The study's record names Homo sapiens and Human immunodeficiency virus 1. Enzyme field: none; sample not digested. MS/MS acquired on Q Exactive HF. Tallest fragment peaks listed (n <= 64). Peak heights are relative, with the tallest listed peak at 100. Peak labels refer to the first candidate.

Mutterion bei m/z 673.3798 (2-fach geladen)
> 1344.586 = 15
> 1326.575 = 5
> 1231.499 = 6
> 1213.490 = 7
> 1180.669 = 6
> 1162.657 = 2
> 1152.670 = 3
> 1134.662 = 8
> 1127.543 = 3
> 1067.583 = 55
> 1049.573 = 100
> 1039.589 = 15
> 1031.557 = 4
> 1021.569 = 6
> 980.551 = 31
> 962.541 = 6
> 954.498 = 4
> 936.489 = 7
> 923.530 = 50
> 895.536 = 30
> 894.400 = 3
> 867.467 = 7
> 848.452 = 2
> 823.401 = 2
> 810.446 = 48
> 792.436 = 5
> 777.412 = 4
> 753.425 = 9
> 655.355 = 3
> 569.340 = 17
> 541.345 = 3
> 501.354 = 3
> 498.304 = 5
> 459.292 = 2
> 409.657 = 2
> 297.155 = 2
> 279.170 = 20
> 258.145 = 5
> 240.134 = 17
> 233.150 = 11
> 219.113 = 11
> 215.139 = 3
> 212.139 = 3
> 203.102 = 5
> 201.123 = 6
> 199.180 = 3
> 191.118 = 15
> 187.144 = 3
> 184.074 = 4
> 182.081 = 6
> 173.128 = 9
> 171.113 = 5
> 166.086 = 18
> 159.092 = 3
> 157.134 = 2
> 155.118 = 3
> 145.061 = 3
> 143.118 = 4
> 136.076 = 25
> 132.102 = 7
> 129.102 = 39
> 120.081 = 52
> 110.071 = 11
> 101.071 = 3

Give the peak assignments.
166.086 (y1 +F); 279.170 (y2 +I); 777.412 (y8); 848.452 (y9 +A); 498.304 (b4); 569.340 (b5 +A); 753.425 (b7 +PS); 810.446 (b8 +G); 923.530 (b9 +I); 980.551 (b10 +G); 1067.583 (b11 +S); 1180.669 (b12 +I); 792.436 (b8-H2O); 962.541 (b10-H2O); 1049.573 (b11-H2O); 1162.657 (b12-H2O); 199.180 (a2); 541.345 (a5); 895.536 (a9); 1039.589 (a11); 1152.670 (a12); 143.118 (internal-GI-CO); 145.061 (internal-SG); 171.113 (internal-GI); 173.128 (internal-SI-CO); 201.123 (internal-SI); 240.134 (internal-SGI-H2O); 258.145 (internal-SGI); 120.081 (imm. F)

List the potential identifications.
LLRDAPSGIGSIF
Estimated confidence: confident, 99%

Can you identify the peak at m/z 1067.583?
Ion: b11. m/z: 1067.583. Corresponds to the first 11 residues (LLRDAPSGIGS), charge 1+.

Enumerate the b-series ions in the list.
b4, b5, b7, b8, b9, b10, b11 and b12.

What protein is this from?
Interferon-induced protein with tetratricopeptide repeats 3 (IFIT3, O14879, Homo sapiens), residues 445 to 457.